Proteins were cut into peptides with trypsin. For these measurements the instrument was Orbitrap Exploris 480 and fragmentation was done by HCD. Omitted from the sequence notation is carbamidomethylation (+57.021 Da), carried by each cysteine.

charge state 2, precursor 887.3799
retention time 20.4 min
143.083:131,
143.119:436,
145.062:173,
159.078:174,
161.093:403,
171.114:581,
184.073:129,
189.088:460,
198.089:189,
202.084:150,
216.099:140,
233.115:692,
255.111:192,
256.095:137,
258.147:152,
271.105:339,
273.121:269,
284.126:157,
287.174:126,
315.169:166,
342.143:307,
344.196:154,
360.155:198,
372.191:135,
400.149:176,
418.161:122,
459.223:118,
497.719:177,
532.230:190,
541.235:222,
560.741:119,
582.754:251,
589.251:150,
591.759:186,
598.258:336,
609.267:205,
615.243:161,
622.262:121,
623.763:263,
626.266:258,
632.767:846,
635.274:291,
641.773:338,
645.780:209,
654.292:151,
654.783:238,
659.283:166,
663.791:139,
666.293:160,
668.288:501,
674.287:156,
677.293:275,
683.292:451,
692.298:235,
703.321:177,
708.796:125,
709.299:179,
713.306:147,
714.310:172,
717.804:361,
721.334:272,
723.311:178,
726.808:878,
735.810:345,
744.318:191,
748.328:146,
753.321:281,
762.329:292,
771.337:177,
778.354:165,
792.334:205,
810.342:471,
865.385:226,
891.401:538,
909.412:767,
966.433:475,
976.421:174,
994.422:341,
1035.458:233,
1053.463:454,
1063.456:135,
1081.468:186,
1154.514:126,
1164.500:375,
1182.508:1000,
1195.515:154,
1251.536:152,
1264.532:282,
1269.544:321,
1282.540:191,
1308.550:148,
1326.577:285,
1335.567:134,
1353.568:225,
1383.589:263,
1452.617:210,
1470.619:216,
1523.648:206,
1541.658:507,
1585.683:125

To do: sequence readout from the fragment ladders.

A neutral mass of 1772.745 Da follows from the precursor at m/z 887.3799 with charge 2+.

Take a proton (1.007) as the start and read the b series from the N-terminus:
b2 189.088: +188.081 = a mass that would fit G + M, or S + T
b? 609.267: +420.179 = an unassigned stretch
b? 666.293: +57.026 = G
b? 723.311: +57.018 = G
b? 810.342: +87.031 = S
b? 909.412: +99.070 = V
b? 966.433: +57.021 = G
b? 1053.463: +87.030 = S
b? 1182.508: +129.045 = E
b? 1269.544: +87.036 = S
b? 1326.577: +57.033 = G
b? 1383.589: +57.012 = G
b? 1470.619: +87.030 = S
b? 1541.658: +71.039 = A
Taking water and the last b ion from MH+ leaves 214.08 = a mass that would fit D + V

Together the steps give {188.081}{420.179}GGSVGSESGGSA{214.08}, with each open stretch written as its mass.

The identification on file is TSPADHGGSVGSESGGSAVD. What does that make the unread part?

The gap of 188.081 is TS, calculated 188.080.
The gap of 420.179 is PADH, calculated 420.176.
The gap of 214.08 is VD, calculated 214.095.
Peptide mass: 1772.745 Da (calculated).

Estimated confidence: 0.99
Peak labels:
143.119 → internal-AV-CO
145.062 → internal-GS
159.078 → internal-SA
161.093 → a(2)
171.114 → internal-AV
184.073 → internal-GGS-H2O
189.088 → b(2)
198.089 → internal-GSA-H2O
202.084 → internal-GGS
216.099 → internal-GSA
233.115 → y(2)
258.147 → a(3)
273.121 → internal-GGSA
284.126 → internal-PAD
315.169 → internal-GSAV
582.754 → b(13)-H2O++
591.759 → b(13)++
609.267 → b(6)
626.266 → b(14)-H2O++
635.274 → b(14)++
654.783 → b(15)-H2O++
663.791 → b(15)++
666.293 → b(7)
683.292 → b(16)-H2O++
692.298 → b(16)++
709.299 → y(16)++
723.311 → b(8)
726.808 → b(17)-H2O++
735.810 → b(17)++
762.329 → b(18)-H2O++
771.337 → b(18)++
792.334 → b(9)-H2O
810.342 → b(9)
891.401 → b(10)-H2O
909.412 → b(10)
966.433 → b(11)
1035.458 → b(12)-H2O
1053.463 → b(12)
1154.514 → a(13)
1164.500 → b(13)-H2O
1182.508 → b(13)
1251.536 → b(14)-H2O
1269.544 → b(14)
1308.550 → b(15)-H2O
1326.577 → b(15)
1383.589 → b(16)
1452.617 → b(17)-H2O
1470.619 → b(17)
1523.648 → b(18)-H2O
1541.658 → b(18)
1585.683 → y(18)